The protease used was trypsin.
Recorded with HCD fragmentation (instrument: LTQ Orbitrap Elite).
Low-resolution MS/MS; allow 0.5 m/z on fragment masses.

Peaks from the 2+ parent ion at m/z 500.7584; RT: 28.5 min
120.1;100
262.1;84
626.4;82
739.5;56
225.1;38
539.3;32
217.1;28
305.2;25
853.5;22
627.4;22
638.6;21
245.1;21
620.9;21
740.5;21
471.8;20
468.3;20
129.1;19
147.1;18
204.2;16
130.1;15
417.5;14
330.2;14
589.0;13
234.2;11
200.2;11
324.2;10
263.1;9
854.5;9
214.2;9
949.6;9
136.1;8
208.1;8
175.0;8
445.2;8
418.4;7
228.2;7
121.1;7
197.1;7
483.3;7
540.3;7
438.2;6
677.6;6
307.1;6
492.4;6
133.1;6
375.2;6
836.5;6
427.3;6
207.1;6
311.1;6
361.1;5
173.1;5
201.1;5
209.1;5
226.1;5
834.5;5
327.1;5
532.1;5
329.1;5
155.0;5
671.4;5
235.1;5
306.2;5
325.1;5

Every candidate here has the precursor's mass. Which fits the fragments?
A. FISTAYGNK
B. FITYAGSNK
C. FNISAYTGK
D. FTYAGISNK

Select C (FNISAYTGK). The matched b and y ions number 6 for A, 5 for B, 12 for C and 8 for D.

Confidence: high, 99%
Ions assigned: y1-18 = 129.1, imm. Y = 136.1, y1 = 147.1, y2 = 204.2, a2 = 234.2, b2-17 = 245.1, b2 = 262.1, y3 = 305.2, b3 = 375.2, y8^2+ = 427.3, b4-17 = 445.2, y4 = 468.3, y5 = 539.3, y5 13C = 540.3, y6 = 626.4, y6 13C = 627.4, y7 = 739.5, y7 13C = 740.5, y8 = 853.5